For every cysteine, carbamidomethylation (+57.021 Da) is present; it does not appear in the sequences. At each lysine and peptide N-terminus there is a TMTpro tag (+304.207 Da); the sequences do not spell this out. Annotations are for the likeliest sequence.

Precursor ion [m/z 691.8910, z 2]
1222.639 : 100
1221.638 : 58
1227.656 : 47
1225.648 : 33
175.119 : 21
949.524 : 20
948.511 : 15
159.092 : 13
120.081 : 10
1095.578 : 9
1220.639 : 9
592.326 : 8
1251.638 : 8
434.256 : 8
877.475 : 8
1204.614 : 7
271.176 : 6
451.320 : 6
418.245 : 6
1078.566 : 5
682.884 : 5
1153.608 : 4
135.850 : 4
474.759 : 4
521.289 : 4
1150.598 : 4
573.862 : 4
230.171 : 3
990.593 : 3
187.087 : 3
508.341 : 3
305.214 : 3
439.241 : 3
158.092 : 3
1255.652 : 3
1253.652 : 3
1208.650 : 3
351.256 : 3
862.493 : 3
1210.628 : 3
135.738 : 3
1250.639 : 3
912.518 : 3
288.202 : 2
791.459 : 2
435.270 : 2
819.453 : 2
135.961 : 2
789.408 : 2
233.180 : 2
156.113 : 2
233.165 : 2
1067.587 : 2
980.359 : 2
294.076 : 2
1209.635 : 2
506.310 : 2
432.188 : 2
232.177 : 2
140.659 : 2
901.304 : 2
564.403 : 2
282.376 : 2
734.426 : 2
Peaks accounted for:
175.119 y1
288.202 y2
435.270 y3
506.310 y4
791.459 y6
862.493 y7
949.524 y8
434.256 b1
521.289 b2
592.326 b3
877.475 b5
948.511 b6
1095.578 b7
158.092 y1-NH3
271.176 y2-NH3
418.245 y3-NH3
1067.587 a7
682.884 precursor-H2O 2+
120.081 imm. F
159.092 imm. W
305.214 cleaved tag
First choice: ESAVWAFLR, almost certain, 99%
Mods: only the fixed ones
Chemical formula: C59[13C]7H100N14[15N]2O16
Mass error: -0.3 ppm
Intensity explained: 30%
Backbone bonds with an ion: 7 of 8
Measured neutral mass: 1381.767 Da
Residues the ladder does not order: V4-W5

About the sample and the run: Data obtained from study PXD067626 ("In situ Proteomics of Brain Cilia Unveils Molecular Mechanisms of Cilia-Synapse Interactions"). The sample material stems from Mus musculus. Recorded for this sample: extract: streptavidin-enriched biotinylated proteins; fraction: fraction 9. Protein cleavage by trypsin. Method used for fragmentation: HCD.